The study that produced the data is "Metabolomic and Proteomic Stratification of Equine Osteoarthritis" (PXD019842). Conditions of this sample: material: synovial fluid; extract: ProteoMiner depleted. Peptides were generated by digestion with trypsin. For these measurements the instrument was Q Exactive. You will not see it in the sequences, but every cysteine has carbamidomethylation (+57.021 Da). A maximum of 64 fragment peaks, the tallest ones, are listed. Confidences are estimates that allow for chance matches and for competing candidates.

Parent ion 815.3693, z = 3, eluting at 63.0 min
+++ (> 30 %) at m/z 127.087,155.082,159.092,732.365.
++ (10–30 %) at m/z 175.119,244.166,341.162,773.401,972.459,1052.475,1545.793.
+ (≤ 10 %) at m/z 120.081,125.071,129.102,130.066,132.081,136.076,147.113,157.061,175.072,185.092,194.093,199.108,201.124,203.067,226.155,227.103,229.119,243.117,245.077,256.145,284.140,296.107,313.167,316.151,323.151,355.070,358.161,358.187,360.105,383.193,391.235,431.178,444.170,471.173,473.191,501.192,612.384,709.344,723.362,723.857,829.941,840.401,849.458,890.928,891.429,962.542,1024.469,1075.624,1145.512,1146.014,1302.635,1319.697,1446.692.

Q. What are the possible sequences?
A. GPWCYTTDPSVRWEFCNLR
ID confidence: 99%
Competing matches: nothing close

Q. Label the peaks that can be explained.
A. [(120.08, "F immonium"), (127.09, "a2"), (136.08, "Y immonium"), (155.08, "b2"), (159.09, "W immonium"), (175.12, "y1"), (185.09, "int. PS"), (256.15, "int. PW-CO"), (284.14, "int. PW"), (313.17, "a3"), (323.15, "b3-H2O"), (341.16, "b3"), (444.17, "int. PWC"), (501.19, "b4"), (709.34, "y5"), (723.36, "y11-H2O(2+)"), (723.86, "y11-NH3(2+)"), (732.37, "y11(2+)"), (840.40, "y13(2+)"), (890.93, "y14(2+)"), (891.43, "y14(2+) M+1"), (972.46, "y15(2+)"), (1024.47, "y7"), (1052.48, "y16(2+)"), (1145.51, "y17(2+)"), (1146.01, "y17(2+) M+1"), (1446.69, "y11-NH3")]

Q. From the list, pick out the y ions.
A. y1, y5, y7, y11, y13, y14, y15, y16 and y17.